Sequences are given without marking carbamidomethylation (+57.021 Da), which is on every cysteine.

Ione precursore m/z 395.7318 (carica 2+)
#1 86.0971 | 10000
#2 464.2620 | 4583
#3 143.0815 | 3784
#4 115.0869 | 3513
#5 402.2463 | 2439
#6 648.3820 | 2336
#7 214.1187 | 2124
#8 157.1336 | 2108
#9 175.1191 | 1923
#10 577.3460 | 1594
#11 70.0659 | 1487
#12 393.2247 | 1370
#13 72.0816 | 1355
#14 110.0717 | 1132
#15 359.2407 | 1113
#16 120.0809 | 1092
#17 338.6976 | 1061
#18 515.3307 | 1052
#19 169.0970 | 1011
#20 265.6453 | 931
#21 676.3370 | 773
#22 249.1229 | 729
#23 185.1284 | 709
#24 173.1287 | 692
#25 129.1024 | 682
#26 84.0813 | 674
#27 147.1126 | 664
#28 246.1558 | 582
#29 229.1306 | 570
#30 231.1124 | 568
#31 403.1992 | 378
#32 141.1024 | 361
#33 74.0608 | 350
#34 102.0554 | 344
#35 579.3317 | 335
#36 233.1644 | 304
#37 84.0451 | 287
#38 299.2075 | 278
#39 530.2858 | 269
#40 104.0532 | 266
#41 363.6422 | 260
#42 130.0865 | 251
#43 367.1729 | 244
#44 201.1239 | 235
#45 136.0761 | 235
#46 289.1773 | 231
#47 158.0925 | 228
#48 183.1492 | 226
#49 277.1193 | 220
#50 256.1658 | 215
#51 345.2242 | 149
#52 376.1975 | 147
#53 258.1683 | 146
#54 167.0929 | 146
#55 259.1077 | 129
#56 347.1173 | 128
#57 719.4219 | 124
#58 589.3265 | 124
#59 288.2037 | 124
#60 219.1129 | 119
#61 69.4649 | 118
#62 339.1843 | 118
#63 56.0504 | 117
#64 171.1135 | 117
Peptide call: AAALAFAR (very likely) or AAAIAFAR (long shot)
These differ only by I and L, which have the same mass.
Mods: none; Formula: C36H59N11O9; Monoisotopic mass: 789.4497 Da; Intensity explained: 62%; Bond coverage: 7 of 7; Observed mass: 789.449 Da; Order taken from the database: none
Annotation (first sequence):
175.1191	y1
246.1558	y2
393.2247	y3
464.2620	y4
577.3460	y5
289.1773	y5²⁺
648.3820	y6
719.4219	y7
143.0815	b2
214.1187	b3
158.0925	y1-NH3
229.1306	y2-NH3
376.1975	y3-NH3
115.0869	a2
157.1336	int AL-CO
185.1284	int AL
219.1129	int AF
256.1658	int AAL
86.0971	imm. L/I
120.0809	imm. F

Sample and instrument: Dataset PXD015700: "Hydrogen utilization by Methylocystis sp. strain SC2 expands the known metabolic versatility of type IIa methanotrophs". Material from Methylocystis hydrogenophila was analysed. Conditions of this sample: strain: SC2; material: cells. The proteins underwent trypsin digestion. The instrument in this experiment was Q Exactive.